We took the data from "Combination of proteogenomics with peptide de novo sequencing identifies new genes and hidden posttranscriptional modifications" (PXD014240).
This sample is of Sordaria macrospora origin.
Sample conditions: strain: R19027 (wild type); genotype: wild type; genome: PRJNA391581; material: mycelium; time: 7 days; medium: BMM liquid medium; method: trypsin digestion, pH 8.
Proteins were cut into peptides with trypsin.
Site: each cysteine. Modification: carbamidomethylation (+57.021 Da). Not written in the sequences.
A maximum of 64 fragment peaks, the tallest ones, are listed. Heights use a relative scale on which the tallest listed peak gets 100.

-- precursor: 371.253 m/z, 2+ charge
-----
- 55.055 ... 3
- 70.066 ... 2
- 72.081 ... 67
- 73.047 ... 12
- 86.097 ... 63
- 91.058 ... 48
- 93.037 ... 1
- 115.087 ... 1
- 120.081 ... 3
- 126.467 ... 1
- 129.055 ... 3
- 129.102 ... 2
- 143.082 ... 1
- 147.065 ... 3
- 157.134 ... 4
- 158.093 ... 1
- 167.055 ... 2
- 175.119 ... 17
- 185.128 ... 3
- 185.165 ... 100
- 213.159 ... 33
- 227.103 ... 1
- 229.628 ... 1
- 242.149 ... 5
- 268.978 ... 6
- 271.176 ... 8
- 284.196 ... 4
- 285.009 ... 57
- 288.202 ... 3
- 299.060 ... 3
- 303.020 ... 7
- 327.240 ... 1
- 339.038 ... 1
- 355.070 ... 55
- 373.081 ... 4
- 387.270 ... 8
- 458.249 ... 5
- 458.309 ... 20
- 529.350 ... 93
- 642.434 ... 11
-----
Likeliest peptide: VLAAVLR, confident
Modified residues: none | Elemental formula: C34H64N10O8 | Theoretical neutral mass: 740.4909 Da | Backbone bonds with an ion: 6 of 6 | Species: Sordaria macrospora | Precursor neutral mass: 740.491 Da | Residues whose order the peaks leave open: none
What each peak is:
-----
- 55.055 ... 3 ?
- 70.066 ... 2 ?
- 72.081 ... 67 imm. V
- 73.047 ... 12 ?
- 86.097 ... 63 imm. L/I
- 91.058 ... 48 ?
- 93.037 ... 1 ?
- 115.087 ... 1 internal AA-CO
- 120.081 ... 3 ?
- 126.467 ... 1 ?
- 129.055 ... 3 ?
- 129.102 ... 2 ?
- 143.082 ... 1 internal AA
- 147.065 ... 3 ?
- 157.134 ... 4 internal LA-CO
- 158.093 ... 1 y1-NH3
- 167.055 ... 2 ?
- 175.119 ... 17 y1
- 185.128 ... 3 internal LA
- 185.165 ... 100 a2
- 213.159 ... 33 b2
- 227.103 ... 1 ?
- 229.628 ... 1 ?
- 242.149 ... 5 internal AAV
- 268.978 ... 6 ?
- 271.176 ... 8 y2-NH3
- 284.196 ... 4 b3
- 285.009 ... 57 ?
- 288.202 ... 3 y2
- 299.060 ... 3 ?
- 303.020 ... 7 ?
- 327.240 ... 1 ?
- 339.038 ... 1 ?
- 355.070 ... 55 ?
- 373.081 ... 4 ?
- 387.270 ... 8 y3
- 458.249 ... 5 ?
- 458.309 ... 20 y4
- 529.350 ... 93 y5
- 642.434 ... 11 y6
-----